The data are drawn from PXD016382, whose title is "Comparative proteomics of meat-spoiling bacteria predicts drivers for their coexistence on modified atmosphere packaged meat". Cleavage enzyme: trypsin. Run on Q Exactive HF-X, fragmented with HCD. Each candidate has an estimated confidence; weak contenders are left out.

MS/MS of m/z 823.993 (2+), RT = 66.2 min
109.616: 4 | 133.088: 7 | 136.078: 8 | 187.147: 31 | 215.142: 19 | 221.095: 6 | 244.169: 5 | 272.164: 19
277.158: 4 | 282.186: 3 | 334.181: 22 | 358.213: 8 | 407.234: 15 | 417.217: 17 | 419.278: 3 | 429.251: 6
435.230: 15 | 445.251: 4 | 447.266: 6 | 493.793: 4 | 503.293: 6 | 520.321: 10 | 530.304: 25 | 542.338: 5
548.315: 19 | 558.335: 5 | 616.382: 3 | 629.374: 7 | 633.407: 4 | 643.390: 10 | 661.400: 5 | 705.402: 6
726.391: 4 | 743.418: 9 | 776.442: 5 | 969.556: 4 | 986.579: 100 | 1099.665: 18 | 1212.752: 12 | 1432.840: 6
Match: TLGYLIPLAYLANPK
Estimated confidence: 99%
Modified residues: none | Monoisotopic mass: 1645.9443 Da | Matched intensity: 92% | Bond coverage: 11 of 14 | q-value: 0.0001 | Organism: Carnobacterium divergens
Interpreted peaks:
136.078 Y immonium
187.147 a2
215.142 b2
221.095 int GY
244.169 y2
272.164 b3
277.158 int YL
282.186 int PLA
334.181 int LGY
358.213 y3
407.234 a4
417.217 b4-H2O
429.251 y4
435.230 b4
445.251 int PLAY
447.266 int LGYL
493.793 y9++
520.321 a5
530.304 b5-H2O
542.338 y5
548.315 b5
558.335 int PLAYL
629.374 int PLAYLA
633.407 a6
643.390 b6-H2O
661.400 b6
705.402 y6
776.442 y7
969.556 y9-NH3
986.579 y9
1099.665 y10
1212.752 y11
1432.840 y13